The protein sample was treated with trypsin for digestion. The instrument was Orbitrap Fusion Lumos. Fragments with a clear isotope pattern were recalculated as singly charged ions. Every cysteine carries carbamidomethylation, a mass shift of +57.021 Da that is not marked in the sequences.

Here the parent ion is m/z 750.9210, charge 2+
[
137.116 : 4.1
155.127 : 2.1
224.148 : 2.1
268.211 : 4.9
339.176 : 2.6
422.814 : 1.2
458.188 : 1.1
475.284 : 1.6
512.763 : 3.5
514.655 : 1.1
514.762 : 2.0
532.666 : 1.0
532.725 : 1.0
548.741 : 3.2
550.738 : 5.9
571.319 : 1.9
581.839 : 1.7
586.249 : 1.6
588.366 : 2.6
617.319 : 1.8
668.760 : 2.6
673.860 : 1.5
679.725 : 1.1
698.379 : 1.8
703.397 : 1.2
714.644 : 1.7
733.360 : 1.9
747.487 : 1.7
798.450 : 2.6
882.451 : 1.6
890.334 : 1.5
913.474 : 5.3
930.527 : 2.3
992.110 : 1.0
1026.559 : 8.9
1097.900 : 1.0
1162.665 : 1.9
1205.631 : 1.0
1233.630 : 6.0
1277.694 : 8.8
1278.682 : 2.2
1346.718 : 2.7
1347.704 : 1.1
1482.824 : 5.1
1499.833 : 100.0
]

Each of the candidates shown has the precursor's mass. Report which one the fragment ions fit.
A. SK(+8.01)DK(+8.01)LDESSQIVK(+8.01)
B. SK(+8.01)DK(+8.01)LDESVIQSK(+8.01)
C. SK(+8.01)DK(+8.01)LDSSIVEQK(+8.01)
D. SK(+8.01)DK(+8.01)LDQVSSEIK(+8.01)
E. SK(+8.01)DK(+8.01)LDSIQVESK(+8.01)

D: SK(+8.01)DK(+8.01)LDQVSSEIK(+8.01). Matched b and y ions: 14 for A, 14 for B, 14 for C, 19 for D and 14 for E.

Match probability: 0.99
Ion assignments: 137.116 -> y1-H2O, 155.127 -> y1, 224.148 -> b2, 268.211 -> y2, 339.176 -> b3, 475.284 -> b4, 571.319 -> y5, 581.839 -> y10++, 588.366 -> b5, 617.319 -> b11++, 673.860 -> b12++, 703.397 -> b6, 798.450 -> y7, 913.474 -> y8, 930.527 -> b8, 1026.559 -> y9, 1162.665 -> y10, 1205.631 -> a11, 1233.630 -> b11, 1277.694 -> y11, 1346.718 -> b12